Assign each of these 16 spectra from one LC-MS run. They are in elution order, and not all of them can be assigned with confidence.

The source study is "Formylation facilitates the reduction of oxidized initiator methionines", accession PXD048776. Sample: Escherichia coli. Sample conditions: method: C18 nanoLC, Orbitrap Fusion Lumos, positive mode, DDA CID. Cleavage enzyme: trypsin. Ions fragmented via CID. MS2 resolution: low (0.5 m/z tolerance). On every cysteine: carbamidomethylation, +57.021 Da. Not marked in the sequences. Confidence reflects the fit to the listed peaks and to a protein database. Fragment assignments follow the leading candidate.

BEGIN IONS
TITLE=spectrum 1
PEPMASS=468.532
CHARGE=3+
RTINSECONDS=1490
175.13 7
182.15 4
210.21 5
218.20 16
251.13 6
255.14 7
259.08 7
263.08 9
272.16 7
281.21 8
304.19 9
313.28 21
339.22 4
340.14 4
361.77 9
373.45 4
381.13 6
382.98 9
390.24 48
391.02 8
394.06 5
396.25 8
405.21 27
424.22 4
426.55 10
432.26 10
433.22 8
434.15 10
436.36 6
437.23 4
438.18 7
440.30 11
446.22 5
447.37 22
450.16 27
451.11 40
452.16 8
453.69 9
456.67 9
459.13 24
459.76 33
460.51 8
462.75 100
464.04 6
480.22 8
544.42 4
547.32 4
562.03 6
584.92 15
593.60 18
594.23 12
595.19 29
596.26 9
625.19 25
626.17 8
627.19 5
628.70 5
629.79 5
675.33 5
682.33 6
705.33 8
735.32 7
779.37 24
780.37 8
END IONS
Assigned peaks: 218.20 (y2) | 313.28 (b5^2+) | 361.77 (b6^2+) | 390.24 (y7^2+) | 405.21 (b7^2+) | 450.16 (a4) | 453.69 (b8-H2O^2+) | 480.22 (y4) | 584.92 (b10-H2O^2+) | 593.60 (b10^2+) | 595.19 (y5) | 596.26 (y5 13C) | 625.19 (b5) | 626.17 (b5 13C) | 682.33 (y6) | 779.37 (y7) | 780.37 (y7 13C)
First choice: M[Dioxidation]KGEM[Oxidation]PSDFDAK
Match probability: 0.85
Other possibilities: none found
Elemental formula: C57H90N14O23S2 | Species: Escherichia coli

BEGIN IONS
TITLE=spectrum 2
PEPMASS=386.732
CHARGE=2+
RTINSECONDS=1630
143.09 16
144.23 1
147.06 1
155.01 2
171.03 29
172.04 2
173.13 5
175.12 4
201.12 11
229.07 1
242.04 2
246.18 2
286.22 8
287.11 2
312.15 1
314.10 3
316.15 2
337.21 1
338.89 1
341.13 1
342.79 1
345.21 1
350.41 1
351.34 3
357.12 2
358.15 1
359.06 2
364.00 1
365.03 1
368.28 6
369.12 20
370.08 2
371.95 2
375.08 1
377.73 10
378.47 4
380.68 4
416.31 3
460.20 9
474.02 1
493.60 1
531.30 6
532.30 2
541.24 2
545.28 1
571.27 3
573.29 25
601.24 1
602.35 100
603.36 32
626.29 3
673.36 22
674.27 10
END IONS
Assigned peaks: 143.09 (a2) | 171.03 (b2) | 242.04 (b3) | 357.12 (b4) | 377.73 (precursor-H2O^2+) | 416.31 (y4) | 531.30 (y5) | 532.30 (y5 13C) | 602.35 (y6) | 603.36 (y6 13C) | 626.29 (b7) | 673.36 (y7) | 674.27 (y7 13C)
First choice: VAADGVIK
Match probability: 0.99
Other possibilities: none found
Elemental formula: C34H61N9O11 | Species: Escherichia coli

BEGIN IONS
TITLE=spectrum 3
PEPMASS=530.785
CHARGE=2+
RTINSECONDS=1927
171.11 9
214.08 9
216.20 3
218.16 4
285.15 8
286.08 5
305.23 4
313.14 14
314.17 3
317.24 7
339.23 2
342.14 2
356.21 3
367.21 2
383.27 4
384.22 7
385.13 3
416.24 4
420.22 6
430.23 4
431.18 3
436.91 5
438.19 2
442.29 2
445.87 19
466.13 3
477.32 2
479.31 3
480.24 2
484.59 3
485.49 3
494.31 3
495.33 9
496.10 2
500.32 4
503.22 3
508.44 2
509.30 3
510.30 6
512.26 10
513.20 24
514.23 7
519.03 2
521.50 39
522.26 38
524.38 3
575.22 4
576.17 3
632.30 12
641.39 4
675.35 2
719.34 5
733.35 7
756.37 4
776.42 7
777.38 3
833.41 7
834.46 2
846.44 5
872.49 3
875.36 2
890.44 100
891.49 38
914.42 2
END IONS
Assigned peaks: 171.11 (b2) | 285.15 (b4) | 305.23 (y3) | 342.14 (b5) | 420.22 (y4) | 445.87 (y10^2+) | 495.33 (y11^2+) | 500.32 (a7) | 510.30 (b7-H2O) | 521.50 (precursor-H2O^2+) | 632.30 (y6) | 641.39 (b8) | 719.34 (y7) | 756.37 (b9) | 776.42 (y8) | 777.38 (y8 13C) | 833.41 (y9) | 834.46 (y9 13C) | 872.49 (y10-H2O) | 890.44 (y10) | 891.49 (y10 13C) | 914.42 (b11)
First choice: AVGGGSVLDGTK
Match probability: 0.99
Other possibilities: none found
Elemental formula: C44H77N13O17 | Species: Escherichia coli

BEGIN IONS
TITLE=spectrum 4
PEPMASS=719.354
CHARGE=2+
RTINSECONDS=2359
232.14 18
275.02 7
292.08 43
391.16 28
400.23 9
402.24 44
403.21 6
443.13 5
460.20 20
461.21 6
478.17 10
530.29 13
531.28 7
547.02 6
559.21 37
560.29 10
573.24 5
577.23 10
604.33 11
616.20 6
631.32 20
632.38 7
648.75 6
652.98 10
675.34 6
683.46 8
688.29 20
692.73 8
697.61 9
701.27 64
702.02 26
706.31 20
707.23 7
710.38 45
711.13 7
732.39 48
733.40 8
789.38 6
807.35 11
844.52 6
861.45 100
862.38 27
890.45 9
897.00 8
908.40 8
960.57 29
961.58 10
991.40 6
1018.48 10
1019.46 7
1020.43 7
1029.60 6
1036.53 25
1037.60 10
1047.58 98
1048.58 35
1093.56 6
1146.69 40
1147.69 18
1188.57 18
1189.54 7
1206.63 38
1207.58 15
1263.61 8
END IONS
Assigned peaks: 232.14 (y2) | 275.02 (b2-NH3) | 292.08 (b2) | 391.16 (b3) | 402.24 (y4) | 403.21 (y4 13C) | 460.20 (b4-H2O) | 478.17 (b4) | 530.29 (y5) | 559.21 (b5-H2O) | 577.23 (b5) | 631.32 (y6) | 632.38 (y6 13C) | 688.29 (b6-H2O) | 706.31 (b6) | 707.23 (b6 13C) | 710.38 (precursor-H2O^2+) | 732.39 (y7) | 733.40 (y7 13C) | 789.38 (b7-H2O) | 807.35 (b7) | 844.52 (y8-NH3) | 861.45 (y8) | 862.38 (y8 13C) | 890.45 (b8-H2O) | 908.40 (b8) | 960.57 (y9) | 961.58 (y9 13C) | 1018.48 (b9-H2O) | 1029.60 (y10-H2O) | 1036.53 (b9) | 1037.60 (b9 13C) | 1047.58 (y10) | 1048.58 (y10 13C) | 1093.56 (b10) | 1146.69 (y11) | 1147.69 (y11 13C) | 1188.57 (b11-H2O) | 1206.63 (b11) | 1207.58 (b11 13C) | 1263.61 (b12)
First choice: M[Dioxidation]QVSVETTQGLGR
Match probability: 0.80
Other possibilities: none found

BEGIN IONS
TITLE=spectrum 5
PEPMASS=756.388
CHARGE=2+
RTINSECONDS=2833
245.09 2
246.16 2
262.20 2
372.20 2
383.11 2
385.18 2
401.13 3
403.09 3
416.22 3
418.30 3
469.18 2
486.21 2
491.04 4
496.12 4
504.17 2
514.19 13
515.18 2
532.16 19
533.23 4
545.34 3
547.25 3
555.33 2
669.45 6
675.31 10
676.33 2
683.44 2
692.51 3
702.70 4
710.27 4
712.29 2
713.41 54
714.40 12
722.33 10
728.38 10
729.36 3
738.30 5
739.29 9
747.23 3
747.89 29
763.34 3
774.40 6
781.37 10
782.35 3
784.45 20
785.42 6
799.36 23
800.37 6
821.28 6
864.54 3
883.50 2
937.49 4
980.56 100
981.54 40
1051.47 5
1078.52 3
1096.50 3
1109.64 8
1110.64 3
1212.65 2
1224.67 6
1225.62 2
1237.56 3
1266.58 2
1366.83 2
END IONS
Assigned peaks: 246.16 (y2) | 385.18 (b4-H2O) | 403.09 (b4) | 416.22 (y4) | 491.04 (y10^2+) | 504.17 (a5) | 514.19 (b5-H2O) | 532.16 (b5) | 533.23 (b5 13C) | 545.34 (y5) | 669.45 (y13^2+) | 710.27 (b7-H2O) | 713.41 (y7) | 714.40 (y7 13C) | 728.38 (b7) | 729.36 (b7 13C) | 781.37 (b8-H2O) | 782.35 (b8-H2O 13C) | 784.45 (y8) | 785.42 (y8 13C) | 799.36 (b8) | 800.37 (b8 13C) | 883.50 (y9) | 980.56 (y10) | 981.54 (y10 13C) | 1078.52 (b11-H2O) | 1096.50 (b11) | 1109.64 (y11) | 1110.64 (y11 13C) | 1224.67 (y12) | 1225.62 (y12 13C) | 1266.58 (b13)
First choice: SSIDEPVAPAEGIAR
Match probability: 0.99
Other possibilities: none found
Elemental formula: C64H106N18O24 | Species: Escherichia coli

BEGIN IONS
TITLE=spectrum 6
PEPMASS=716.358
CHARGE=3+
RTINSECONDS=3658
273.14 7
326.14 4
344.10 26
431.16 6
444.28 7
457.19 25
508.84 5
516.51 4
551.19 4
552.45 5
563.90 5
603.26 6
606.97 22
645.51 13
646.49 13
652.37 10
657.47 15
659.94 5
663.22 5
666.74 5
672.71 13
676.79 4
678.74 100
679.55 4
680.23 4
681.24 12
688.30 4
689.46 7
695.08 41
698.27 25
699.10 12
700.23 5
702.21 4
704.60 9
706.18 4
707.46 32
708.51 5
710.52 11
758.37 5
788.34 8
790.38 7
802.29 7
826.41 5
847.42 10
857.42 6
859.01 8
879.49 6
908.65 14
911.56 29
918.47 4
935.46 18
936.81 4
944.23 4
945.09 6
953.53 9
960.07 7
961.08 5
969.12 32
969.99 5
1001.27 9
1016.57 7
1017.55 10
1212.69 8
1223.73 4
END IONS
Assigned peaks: 326.14 (b3) | 431.16 (y4) | 551.19 (b6-NH3) | 606.97 (y11^2+) | 646.49 (y18^3+) | 678.74 (y19^3+) | 681.24 (y6) | 710.52 (precursor-H2O^3+) | 788.34 (b8) | 790.38 (y14^2+) | 802.29 (b15^2+) | 847.42 (y15^2+) | 859.01 (b16^2+) | 908.65 (b17^2+) | 911.56 (y17^2+ or y8-H2O) | 918.47 (b9-NH3) | 935.46 (b9) | 944.23 (b18^2+) | 969.12 (y18^2+) | 1001.27 (b19^2+) | 1016.57 (y9) | 1017.55 (y19^2+) | 1212.69 (y11)
First choice: LPN[Deamidated]GANYGFPVSTM[Oxidation]HIVANK
Match probability: 0.98
Other possibilities: none found
Elemental formula: C96H147N25O29S | Species: Escherichia coli

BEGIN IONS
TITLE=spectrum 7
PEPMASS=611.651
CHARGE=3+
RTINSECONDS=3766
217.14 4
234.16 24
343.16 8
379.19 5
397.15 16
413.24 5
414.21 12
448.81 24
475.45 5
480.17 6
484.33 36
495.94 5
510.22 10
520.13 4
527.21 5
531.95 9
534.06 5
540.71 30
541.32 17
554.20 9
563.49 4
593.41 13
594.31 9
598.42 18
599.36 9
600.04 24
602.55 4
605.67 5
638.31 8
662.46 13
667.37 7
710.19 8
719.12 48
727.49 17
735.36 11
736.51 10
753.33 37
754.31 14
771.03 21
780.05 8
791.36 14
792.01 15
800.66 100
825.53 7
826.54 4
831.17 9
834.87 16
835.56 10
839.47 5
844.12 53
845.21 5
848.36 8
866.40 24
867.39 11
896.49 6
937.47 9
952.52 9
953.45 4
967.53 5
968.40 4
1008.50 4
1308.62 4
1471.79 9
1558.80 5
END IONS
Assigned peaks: 217.14 (y2-NH3) | 234.16 (y2) | 379.19 (y3-H2O) | 397.15 (y3) | 413.24 (b8^2+) | 414.21 (b4) | 448.81 (b9^2+) | 475.45 (b10-H2O^2+) | 484.33 (b10^2+) | 510.22 (y4) | 531.95 (b11-H2O^2+) | 540.71 (b11^2+) | 598.42 (b12^2+) | 605.67 (precursor-H2O^3+) | 638.31 (y5) | 662.46 (b13^2+) | 719.12 (b14^2+) | 735.36 (y6-H2O) | 753.33 (y6) | 754.31 (y6 13C) | 791.36 (b15-H2O^2+) | 800.66 (b15^2+) | 825.53 (b8) | 826.54 (b8 13C) | 831.17 (y15^2+) | 834.87 (b16-H2O^2+) | 844.12 (b16^2+) | 848.36 (y7-H2O) | 866.40 (y7) | 867.39 (y7 13C) | 896.49 (b9) | 937.47 (y8) | 967.53 (b10) | 1008.50 (y9)
First choice: ATLKPEGQAALDQLYSQ
Match probability: 0.99
Other possibilities: none found
Elemental formula: C80H129N21O28 | Species: Escherichia coli

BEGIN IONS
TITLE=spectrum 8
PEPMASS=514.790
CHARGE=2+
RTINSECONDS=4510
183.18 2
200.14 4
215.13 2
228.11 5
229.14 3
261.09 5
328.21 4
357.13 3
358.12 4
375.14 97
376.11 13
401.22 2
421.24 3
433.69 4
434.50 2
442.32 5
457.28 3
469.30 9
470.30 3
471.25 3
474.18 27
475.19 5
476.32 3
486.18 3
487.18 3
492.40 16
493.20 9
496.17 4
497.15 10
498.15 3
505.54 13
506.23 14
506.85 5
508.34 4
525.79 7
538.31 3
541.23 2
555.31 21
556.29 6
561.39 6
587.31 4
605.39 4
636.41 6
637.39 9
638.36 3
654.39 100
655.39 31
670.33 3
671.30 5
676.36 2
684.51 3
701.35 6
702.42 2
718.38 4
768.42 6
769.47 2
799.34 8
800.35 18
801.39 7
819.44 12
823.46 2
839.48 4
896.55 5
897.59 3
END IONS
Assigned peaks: 215.13 (b2) | 261.09 (y3) | 328.21 (b3) | 357.13 (y4-H2O) | 358.12 (y4-NH3) | 375.14 (y4) | 376.11 (y4 13C) | 442.32 (b4) | 474.18 (y5) | 475.19 (y5 13C) | 505.54 (precursor-H2O^2+) | 538.31 (b5-NH3) | 555.31 (b5) | 556.29 (b5 13C) | 587.31 (y6) | 636.41 (b6-H2O) | 637.39 (b6-NH3) | 638.36 (b6-NH3 13C) | 654.39 (b6) | 655.39 (b6 13C) | 701.35 (y7) | 702.42 (y7 13C) | 768.42 (b7) | 769.47 (b7 13C) | 839.48 (b8) | 896.55 (b9) | 897.59 (b9 13C)
First choice: TILNLVNAGN
Match probability: 0.99
Other possibilities: none found
Elemental formula: C44H77N13O15 | Species: Escherichia coli

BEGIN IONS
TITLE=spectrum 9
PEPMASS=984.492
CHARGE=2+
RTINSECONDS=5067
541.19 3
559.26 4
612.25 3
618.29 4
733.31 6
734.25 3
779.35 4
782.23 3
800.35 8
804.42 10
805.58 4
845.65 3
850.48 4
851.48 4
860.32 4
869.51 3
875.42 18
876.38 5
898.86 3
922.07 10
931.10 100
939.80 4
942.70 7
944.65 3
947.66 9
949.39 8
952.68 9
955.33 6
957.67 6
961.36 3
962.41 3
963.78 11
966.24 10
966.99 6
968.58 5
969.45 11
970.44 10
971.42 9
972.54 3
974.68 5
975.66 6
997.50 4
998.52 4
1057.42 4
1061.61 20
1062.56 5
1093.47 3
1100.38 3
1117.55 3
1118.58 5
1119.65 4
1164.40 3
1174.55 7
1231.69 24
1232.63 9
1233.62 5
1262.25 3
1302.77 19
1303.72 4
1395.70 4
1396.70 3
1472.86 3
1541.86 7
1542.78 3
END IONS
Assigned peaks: 618.29 (y6) | 733.31 (y7) | 734.25 (y7 13C) | 804.42 (y8) | 805.58 (y8 13C) | 875.42 (y9) | 876.38 (y9 13C) | 1061.61 (y11) | 1062.56 (y11 13C) | 1093.47 (b11) | 1174.55 (y12) | 1231.69 (y13) | 1232.63 (y13 13C) | 1302.77 (y14) | 1303.72 (y14 13C) | 1472.86 (y16)
First choice: TM[Dioxidation]ACGIAGLSVAADSLSAIK
Match probability: 0.85
Other possibilities: none found
Elemental formula: C81H142N22O30S2 | Species: Escherichia coli

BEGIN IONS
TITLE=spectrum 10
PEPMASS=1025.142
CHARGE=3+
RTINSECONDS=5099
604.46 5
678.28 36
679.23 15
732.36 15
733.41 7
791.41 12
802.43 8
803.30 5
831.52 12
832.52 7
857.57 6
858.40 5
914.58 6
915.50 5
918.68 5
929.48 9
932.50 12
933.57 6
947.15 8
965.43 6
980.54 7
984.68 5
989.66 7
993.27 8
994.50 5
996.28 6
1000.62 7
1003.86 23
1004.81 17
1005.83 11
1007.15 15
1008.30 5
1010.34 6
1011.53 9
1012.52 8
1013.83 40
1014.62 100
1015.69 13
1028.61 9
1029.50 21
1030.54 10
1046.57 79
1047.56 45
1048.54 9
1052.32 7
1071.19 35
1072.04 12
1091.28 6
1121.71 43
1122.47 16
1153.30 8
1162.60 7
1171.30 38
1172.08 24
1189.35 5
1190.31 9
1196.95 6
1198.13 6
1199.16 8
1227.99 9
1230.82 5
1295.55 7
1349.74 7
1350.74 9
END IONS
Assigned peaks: 678.28 (y5) | 679.23 (y5 13C) | 732.36 (b6) | 733.41 (b6 13C) | 791.41 (y6) | 831.52 (b7) | 832.52 (b7 13C) | 914.58 (b8-H2O) | 932.50 (b8) | 933.57 (b8 13C) | 965.43 (y16^2+) | 1013.83 (y17^2+) | 1028.61 (b9-H2O) | 1029.50 (b9-NH3) | 1030.54 (b9-NH3 13C) | 1046.57 (b9) | 1047.56 (b9 13C) | 1071.19 (y18^2+) | 1121.71 (y19^2+) | 1171.30 (y20^2+) | 1198.13 (b21^2+) | 1227.99 (y21^2+)
First choice: VQYDLIVTNPPYVDAEDM[Oxidation]SDLPNEYR selected as M+1
Match probability: 0.90
Other possibilities: none found
Elemental formula: C135H202N32O48S | Species: Escherichia coli

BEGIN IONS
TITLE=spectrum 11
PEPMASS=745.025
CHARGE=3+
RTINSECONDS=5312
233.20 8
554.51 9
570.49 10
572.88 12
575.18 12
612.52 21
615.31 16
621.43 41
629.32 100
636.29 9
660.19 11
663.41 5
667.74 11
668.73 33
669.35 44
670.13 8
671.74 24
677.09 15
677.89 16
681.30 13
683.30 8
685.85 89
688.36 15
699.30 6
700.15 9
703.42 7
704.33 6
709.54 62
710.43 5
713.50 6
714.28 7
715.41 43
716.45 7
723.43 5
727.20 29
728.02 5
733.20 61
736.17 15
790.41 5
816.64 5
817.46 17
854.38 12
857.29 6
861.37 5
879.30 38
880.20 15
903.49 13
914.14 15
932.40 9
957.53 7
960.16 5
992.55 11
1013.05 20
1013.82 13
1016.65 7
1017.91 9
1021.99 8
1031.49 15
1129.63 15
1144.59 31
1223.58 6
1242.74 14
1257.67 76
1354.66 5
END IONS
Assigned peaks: 612.52 (b11-H2O^2+) | 621.43 (b11^2+) | 668.73 (b12-H2O^2+) | 677.89 (b12^2+) | 723.43 (b6-H2O) | 854.38 (b7) | 857.29 (b15^2+) | 861.37 (y8-H2O) | 879.30 (y8) | 880.20 (y8 13C) | 914.14 (b16^2+) | 957.53 (b17^2+) | 992.55 (y9) | 1013.05 (b18-H2O^2+) | 1021.99 (b18^2+) | 1223.58 (b11-H2O) | 1354.66 (b12)
First choice: IQQQQDIDNGTLPDFISETA
Match probability: 0.60
Other possibilities: none found

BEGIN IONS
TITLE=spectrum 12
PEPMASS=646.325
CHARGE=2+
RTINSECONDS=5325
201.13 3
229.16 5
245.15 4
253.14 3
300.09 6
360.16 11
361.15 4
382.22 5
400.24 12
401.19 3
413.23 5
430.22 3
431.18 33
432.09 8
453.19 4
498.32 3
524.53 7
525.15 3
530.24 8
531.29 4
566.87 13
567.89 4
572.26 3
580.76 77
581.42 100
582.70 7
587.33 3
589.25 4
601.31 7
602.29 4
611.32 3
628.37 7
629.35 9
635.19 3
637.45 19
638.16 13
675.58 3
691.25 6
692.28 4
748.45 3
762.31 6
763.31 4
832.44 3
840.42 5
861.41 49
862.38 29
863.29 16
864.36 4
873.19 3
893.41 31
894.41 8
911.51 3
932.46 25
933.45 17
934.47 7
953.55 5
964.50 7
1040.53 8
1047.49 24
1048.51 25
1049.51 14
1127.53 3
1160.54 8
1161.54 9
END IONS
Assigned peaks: 245.15 (y2) | 360.16 (y3) | 413.23 (y4-H2O) | 431.18 (y4) | 432.09 (y4 13C) | 530.24 (y5) | 601.31 (y6) | 637.45 (precursor-H2O^2+) | 638.16 (precursor-NH3^2+) | 691.25 (b6) | 692.28 (b6 13C) | 748.45 (y7) | 762.31 (b7) | 763.31 (b7 13C) | 861.41 (b8) | 862.38 (b8 13C) | 932.46 (b9) | 933.45 (b9 13C) | 964.50 (y9) | 1047.49 (b10) | 1160.54 (b11)
First choice: VLDDTM[Oxidation]AVADIL
Match probability: 0.99
Other possibilities: none found
Elemental formula: C55H94N12O21S | Species: Escherichia coli

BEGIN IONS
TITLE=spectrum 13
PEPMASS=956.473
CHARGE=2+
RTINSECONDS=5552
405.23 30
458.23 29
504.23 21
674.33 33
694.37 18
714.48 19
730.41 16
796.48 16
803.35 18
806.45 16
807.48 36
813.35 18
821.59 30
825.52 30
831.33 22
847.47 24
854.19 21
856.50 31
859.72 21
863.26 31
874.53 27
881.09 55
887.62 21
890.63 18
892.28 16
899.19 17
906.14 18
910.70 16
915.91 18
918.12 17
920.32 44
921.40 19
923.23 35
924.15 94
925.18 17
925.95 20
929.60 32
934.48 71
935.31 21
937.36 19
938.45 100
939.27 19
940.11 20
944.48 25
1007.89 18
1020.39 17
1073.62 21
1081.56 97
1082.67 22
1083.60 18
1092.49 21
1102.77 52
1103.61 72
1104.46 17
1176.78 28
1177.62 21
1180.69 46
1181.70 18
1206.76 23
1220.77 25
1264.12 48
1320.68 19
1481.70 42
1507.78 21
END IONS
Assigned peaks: 405.23 (y3) | 504.23 (y4) | 674.33 (y6) | 803.35 (a8 or y7-H2O) | 813.35 (b8-H2O) | 821.59 (y7) | 831.33 (b8) | 856.50 (y15^2+) | 934.48 (y8) | 935.31 (y8 13C) | 1081.56 (y9) | 1082.67 (y9 13C) | 1180.69 (y10) | 1181.70 (y10 13C) | 1481.70 (y13) | 1507.78 (b14)
First choice: VTTEN[Deamidated]GEVFLM[Oxidation]GLVTER
Match probability: 0.95
Other possibilities: none found
Elemental formula: C82H134N20O30S | Species: Escherichia coli

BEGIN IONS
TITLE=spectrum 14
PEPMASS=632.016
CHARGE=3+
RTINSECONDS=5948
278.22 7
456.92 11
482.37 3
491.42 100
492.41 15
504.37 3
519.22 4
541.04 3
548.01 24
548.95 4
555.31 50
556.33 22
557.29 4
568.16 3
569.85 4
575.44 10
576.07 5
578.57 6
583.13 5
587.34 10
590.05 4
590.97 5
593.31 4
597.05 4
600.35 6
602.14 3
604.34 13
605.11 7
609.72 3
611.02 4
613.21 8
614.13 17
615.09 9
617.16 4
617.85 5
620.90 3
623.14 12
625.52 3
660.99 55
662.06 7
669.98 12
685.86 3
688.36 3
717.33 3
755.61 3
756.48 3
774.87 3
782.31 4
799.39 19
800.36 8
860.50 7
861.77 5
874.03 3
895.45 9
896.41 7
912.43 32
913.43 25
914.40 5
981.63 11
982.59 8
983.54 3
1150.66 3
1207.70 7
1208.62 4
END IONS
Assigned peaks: 456.92 (b8^2+) | 491.42 (y9^2+) | 548.01 (y10^2+) | 555.31 (y5) | 556.33 (y5 13C) | 569.85 (b10^2+) | 604.34 (y11^2+ or b11-H2O^2+) | 613.21 (b11^2+) | 660.99 (b12-H2O^2+) | 669.98 (b12^2+) | 755.61 (y7) | 774.87 (b14^2+) | 782.31 (b7-NH3) | 799.39 (b7) | 800.36 (b7 13C) | 895.45 (b8-NH3) | 896.41 (b8-NH3 13C) | 912.43 (b8) | 981.63 (y9) | 982.59 (y9 13C) | 1207.70 (y11) | 1208.62 (y11 13C)
First choice: LNDVEDILPESLPLGIR selected as M+1
Match probability: 0.90
Other possibilities: none found
Elemental formula: C84H141N21O28 | Species: Escherichia coli

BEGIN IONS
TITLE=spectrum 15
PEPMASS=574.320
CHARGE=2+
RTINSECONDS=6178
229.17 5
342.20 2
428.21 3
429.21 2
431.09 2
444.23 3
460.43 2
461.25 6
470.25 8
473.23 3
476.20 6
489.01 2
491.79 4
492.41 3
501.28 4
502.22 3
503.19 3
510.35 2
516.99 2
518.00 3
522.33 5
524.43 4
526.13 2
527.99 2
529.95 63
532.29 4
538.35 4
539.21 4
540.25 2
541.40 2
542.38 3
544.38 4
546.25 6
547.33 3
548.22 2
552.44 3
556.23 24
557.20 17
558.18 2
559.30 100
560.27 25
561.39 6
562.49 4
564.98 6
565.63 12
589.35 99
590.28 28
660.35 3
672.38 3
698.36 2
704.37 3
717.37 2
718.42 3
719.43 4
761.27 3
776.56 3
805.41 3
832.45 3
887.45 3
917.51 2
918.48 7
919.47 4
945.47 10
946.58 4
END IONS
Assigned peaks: 444.23 (y4) | 476.20 (b4) | 559.30 (y5) | 560.27 (y5 13C) | 565.63 (precursor-H2O^2+) | 589.35 (b5) | 590.28 (b5 13C) | 672.38 (y6) | 704.37 (b6) | 832.45 (b7) | 945.47 (b8) | 946.58 (b8 13C)
First choice: AQYLIDQLLA
Match probability: 0.98
Other possibilities: none found
Elemental formula: C53H86N12O16 | Species: Escherichia coli

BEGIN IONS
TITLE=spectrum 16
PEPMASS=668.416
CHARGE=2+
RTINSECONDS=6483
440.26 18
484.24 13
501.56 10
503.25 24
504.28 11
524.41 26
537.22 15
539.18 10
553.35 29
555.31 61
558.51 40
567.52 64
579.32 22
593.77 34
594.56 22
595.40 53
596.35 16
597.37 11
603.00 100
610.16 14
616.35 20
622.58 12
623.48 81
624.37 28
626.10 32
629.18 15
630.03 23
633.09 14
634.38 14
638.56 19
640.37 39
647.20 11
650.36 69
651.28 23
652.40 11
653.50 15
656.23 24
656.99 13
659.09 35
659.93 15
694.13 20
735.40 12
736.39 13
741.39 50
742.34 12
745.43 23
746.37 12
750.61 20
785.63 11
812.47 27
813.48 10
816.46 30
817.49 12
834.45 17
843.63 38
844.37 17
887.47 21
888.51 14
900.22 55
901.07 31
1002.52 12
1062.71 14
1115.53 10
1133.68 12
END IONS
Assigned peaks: 524.41 (b5) | 595.40 (b6) | 596.35 (b6 13C) | 659.09 (precursor-H2O^2+) | 741.39 (y8) | 742.34 (y8 13C) | 745.43 (b8-H2O) | 746.37 (b8-H2O 13C) | 812.47 (y9) | 813.48 (y9 13C) | 1062.71 (b11) | 1133.68 (b12)
First choice: VLVLVAAPEGIAAL
Match probability: 0.65
Other possibilities: none found